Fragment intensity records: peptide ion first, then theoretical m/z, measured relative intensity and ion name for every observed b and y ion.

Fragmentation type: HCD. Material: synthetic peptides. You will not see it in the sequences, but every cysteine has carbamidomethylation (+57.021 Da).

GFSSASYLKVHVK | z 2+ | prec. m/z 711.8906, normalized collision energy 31
147.113 : 599 y1
205.097 : 639 b2
246.181 : 460 y2
292.129 : 270 b3
379.161 : 80 b4
383.240 : 639 y3
482.309 : 340 y4
522.814 : 110 y9++
566.330 : 330 y10++
589.304 : 140 b11++
609.846 : 679 y11++
610.404 : 420 y5
638.838 : 250 b12++
723.488 : 480 y6
886.551 : 509 y7
973.583 : 999 y8
1040.541 : 310 b10
1044.620 : 480 y9
1131.652 : 350 y10
1218.684 : 470 y11
1276.668 : 100 b12

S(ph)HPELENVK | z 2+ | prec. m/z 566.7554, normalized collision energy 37
147.113 : 509 y1
246.181 : 180 y2
305.065 : 480 b2
360.224 : 200 y3
414.727 : 80 y7++
483.256 : 30 y8++
489.267 : 140 y4
531.160 : 40 b4
602.351 : 190 y5
644.244 : 50 b5
731.393 : 110 y6
773.287 : 80 b6
828.446 : 999 y7
887.329 : 60 b7

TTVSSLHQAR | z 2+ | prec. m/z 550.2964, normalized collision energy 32
175.119 : 60 y1
203.103 : 300 b2
246.156 : 50 y2
356.198 : 30 y6++
374.215 : 110 y3
399.714 : 190 y7++
449.249 : 260 y8++
476.235 : 20 b5
499.773 : 80 y9++
511.274 : 320 y4
624.358 : 150 y5
711.390 : 340 y6
726.378 : 20 b7
798.422 : 999 y7
897.490 : 509 y8
998.538 : 30 y9

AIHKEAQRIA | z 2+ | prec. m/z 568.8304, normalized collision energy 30
322.187 : 320 b3
359.240 : 30 y3
408.240 : 60 y7++
450.282 : 70 b4
467.764 : 160 b8++
476.770 : 999 y8++
487.299 : 40 y4
524.307 : 140 b9++
533.312 : 80 y9++
558.336 : 90 y5
579.325 : 40 b5
687.378 : 350 y6
815.473 : 410 y7
952.532 : 90 y8

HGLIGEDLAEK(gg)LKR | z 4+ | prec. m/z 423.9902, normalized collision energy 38
175.119 : 569 y1
195.088 : 949 b2
303.214 : 260 y2
308.172 : 999 b3
329.722 : 160 y4++
394.243 : 130 y5++
416.298 : 400 y3
421.256 : 330 b4
429.761 : 569 y6++
478.277 : 420 b5
486.303 : 140 y7++
543.817 : 70 y8++
607.320 : 110 b6
658.436 : 470 y4
722.347 : 210 b7
787.478 : 430 y5
858.516 : 559 y6
971.600 : 40 y7
1086.627 : 30 y8

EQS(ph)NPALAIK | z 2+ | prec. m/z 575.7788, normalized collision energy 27
147.113 : 300 y1
258.108 : 80 b2
260.197 : 210 y2
306.708 : 40 y6++
331.234 : 450 y3
425.107 : 20 b3
444.318 : 190 y4
511.258 : 30 y9++
515.355 : 90 y5
612.408 : 999 y6
726.451 : 110 y7
893.449 : 190 y8

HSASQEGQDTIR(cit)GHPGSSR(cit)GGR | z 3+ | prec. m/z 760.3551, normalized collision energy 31
225.098 : 579 b2
289.162 : 70 y3
296.135 : 140 b3
383.167 : 40 b4
387.696 : 120 y8++
456.226 : 60 y9++
484.736 : 300 y10++
521.215 : 50 b10++
563.279 : 50 y11++
640.269 : 110 b6
677.333 : 40 y7
727.858 : 40 y14++
753.340 : 150 b14++
774.385 : 999 y8
820.398 : 50 y16++
911.444 : 50 y9
940.375 : 140 b9
968.466 : 350 y10
992.465 : 60 y19++
1027.984 : 100 y20++
1071.500 : 60 y21++
1154.507 : 100 b11